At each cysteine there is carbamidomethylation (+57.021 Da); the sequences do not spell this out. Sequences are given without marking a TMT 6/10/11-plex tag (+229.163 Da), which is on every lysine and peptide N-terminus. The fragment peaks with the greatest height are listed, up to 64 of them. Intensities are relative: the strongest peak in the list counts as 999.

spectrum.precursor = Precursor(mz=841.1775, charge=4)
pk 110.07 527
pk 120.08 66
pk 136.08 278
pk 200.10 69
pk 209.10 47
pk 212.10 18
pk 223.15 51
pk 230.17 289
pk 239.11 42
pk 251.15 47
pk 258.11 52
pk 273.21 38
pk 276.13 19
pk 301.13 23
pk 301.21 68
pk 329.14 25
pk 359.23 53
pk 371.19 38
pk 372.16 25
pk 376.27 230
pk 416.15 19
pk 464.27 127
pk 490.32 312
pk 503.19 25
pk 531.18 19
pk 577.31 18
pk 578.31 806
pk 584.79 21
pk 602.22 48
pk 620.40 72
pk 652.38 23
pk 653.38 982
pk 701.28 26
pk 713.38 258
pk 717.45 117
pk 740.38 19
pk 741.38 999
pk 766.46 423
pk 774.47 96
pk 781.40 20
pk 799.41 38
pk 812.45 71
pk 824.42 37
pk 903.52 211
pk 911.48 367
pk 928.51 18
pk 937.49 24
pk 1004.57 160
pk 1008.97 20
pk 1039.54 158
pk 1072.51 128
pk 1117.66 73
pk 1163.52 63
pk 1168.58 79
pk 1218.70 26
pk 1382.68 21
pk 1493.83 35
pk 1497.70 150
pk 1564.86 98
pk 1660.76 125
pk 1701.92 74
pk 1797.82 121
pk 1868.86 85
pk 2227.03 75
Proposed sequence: AYNYVAQEVDDYHAFQTLTHIYNK, confident
Precursor error: -0.4 ppm
Matched intensity: 89%
Bond coverage: 20 of 23
From protein: UDP-glucose:glycoprotein glucosyltransferase 1 (UGGT1, Q9NYU2)
Position in protein: 554-577
Measured neutral mass: 3360.681 Da
Fragment matches: 741.38: b4, 653.38: y3, 578.31: b3, 110.07: immonium H, 766.46: y4, 911.48: b6, 490.32: y2, 230.17: whole tag, 136.08: immonium Y, 713.38: a4, 376.27: y1, 903.52: y5, 1004.57: y6, 1039.54: b7, 1497.70: b11, 464.27: b2, 1660.76: b12, 1797.82: b13, 1564.86: y11, 1868.86: b14, 1168.58: b8, 2227.03: b17-H2O, 1701.92: y12, 1117.66: y7, 200.10: internal AQ, 301.21: b1, 120.08: immonium F, 258.11: internal QE, 223.15: internal HI-CO, 209.10: internal HA, 251.15: internal HI, 239.11: internal TH, 273.21: a1, 1493.83: y10, 1218.70: y8, 329.14: internal AQE, 372.16: internal YHA, 301.13: internal YH, 1382.68: b10, 416.15: internal DYH, 276.13: internal FQ, 531.18: internal DDYH

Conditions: This sample is of Homo sapiens origin. Experimental condition: strain: hiPSC-derived retinal pigment epithelium (from IMR-90 fibroblast iPSCs); material: cells. Proteins were cut into peptides with trypsin. Note that the instrument was Q Exactive. Fragment m/z values are singly charged equivalents where a charge could be assigned, and as recorded otherwise.